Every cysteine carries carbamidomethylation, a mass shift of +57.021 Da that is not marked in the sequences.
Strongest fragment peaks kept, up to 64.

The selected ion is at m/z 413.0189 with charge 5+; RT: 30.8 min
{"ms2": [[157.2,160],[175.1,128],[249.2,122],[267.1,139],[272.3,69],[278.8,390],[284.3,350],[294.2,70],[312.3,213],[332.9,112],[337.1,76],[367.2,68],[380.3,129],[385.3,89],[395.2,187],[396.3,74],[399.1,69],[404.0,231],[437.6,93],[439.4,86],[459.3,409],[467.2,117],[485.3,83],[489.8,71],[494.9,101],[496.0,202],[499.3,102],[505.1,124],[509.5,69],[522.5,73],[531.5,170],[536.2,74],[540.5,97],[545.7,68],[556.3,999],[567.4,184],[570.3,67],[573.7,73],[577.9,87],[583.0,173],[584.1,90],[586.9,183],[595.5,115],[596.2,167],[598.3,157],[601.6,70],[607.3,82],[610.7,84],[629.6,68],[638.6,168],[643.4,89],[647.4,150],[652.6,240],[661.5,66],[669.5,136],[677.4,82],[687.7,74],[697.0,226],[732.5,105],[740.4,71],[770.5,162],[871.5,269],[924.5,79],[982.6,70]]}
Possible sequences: unknown

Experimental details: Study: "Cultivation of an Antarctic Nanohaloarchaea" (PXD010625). Experimental condition: run type: fraction series; organism: Candidatus Nanohaloarchaeum antarcticus with Halorubrum lacusprofundi (enrichment co-culture); material: cells (whole cell protein extract); extract: SDS-PAGE gel slice, in-gel trypsin digest; fraction: gel slice 95-175 kDa. Protein cleavage by trypsin. The instrument used was Orbitrap Fusion Lumos. Fragment m/z values are accurate only to about 0.5.